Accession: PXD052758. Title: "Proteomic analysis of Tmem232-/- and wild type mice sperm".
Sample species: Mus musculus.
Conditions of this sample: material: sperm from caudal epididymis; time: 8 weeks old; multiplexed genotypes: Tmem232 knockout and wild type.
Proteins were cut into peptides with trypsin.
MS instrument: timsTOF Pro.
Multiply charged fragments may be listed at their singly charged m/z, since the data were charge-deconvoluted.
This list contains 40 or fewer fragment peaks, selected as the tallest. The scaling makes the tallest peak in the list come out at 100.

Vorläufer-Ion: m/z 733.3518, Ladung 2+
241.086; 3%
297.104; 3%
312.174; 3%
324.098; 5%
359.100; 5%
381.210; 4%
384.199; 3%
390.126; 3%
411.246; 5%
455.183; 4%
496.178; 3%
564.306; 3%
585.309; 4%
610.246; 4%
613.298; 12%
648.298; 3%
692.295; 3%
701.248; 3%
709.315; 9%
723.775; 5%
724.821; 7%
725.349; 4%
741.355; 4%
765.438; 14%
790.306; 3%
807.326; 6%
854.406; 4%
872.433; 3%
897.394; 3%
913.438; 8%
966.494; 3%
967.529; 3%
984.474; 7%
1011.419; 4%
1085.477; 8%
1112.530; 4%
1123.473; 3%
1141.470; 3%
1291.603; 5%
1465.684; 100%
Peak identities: 381.210 (y3 +FSK); 725.349 (y6 +TQD); 966.494 (y8 +LQ); 613.298 (b5); 741.355 (b6 +Q); 1085.477 (b9 +TQD); 724.821 (p-NH3^2); 1465.684 (p)
Possible peptides: {"M(+15.99)QE(-18.01)LLQTQDFSK": 0.35, "another sequence or form": 0.65}
Measured neutral mass: 1464.689 Da